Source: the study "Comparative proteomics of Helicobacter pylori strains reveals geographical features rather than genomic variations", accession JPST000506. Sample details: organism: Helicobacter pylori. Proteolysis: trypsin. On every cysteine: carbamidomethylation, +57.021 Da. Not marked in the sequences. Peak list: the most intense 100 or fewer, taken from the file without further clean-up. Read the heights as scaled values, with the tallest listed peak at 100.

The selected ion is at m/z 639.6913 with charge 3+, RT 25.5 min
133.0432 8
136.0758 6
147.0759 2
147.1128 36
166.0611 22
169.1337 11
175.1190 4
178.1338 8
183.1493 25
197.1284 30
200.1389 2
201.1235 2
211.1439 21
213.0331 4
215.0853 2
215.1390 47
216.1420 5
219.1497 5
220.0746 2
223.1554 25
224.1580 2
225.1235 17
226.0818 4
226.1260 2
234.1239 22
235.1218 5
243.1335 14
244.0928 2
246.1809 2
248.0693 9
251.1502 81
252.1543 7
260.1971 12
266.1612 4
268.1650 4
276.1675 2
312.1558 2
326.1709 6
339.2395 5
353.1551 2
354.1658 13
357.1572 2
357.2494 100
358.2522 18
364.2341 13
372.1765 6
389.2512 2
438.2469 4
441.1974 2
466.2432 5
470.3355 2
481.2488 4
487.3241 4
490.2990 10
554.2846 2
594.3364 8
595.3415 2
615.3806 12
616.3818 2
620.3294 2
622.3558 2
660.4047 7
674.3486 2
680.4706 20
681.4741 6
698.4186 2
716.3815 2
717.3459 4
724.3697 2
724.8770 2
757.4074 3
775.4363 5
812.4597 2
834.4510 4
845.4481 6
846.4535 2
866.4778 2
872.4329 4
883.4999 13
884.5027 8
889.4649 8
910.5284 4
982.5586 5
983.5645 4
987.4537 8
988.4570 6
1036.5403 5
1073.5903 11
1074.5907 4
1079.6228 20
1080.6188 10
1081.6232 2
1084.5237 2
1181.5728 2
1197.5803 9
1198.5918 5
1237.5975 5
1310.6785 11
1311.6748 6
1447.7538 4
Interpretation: LHINTHKYDDPLIPLK
Chance of being right: 0.99
Chemical formula: C89H141N23O24; Calculated monoisotopic mass: 1916.0520 Da
Explained peaks: 136.0758 = imm. Y; 147.1128 = y1; 223.1554 = a2; 224.1580 = a2 isotope; 251.1502 = b2; 252.1543 = b2 isotope; 260.1971 = y2; 326.1709 = DPL internal; 339.2395 = y3-18; 353.1551 = NTH internal; 357.2494 = y3; 358.2522 = y3 isotope; 364.2341 = b3; 389.2512 = y7-18^2; 441.1974 = DDPL internal; 466.2432 = HINT internal; 470.3355 = y4; 481.2488 = NTHK internal; 680.4706 = y6; 681.4741 = y6 isotope; 716.3815 = b6; 724.3697 = b12^2; 724.8770 = b12^2 isotope; 910.5284 = y8; 1073.5903 = y9; 1074.5907 = y9 isotope; 1237.5975 = b10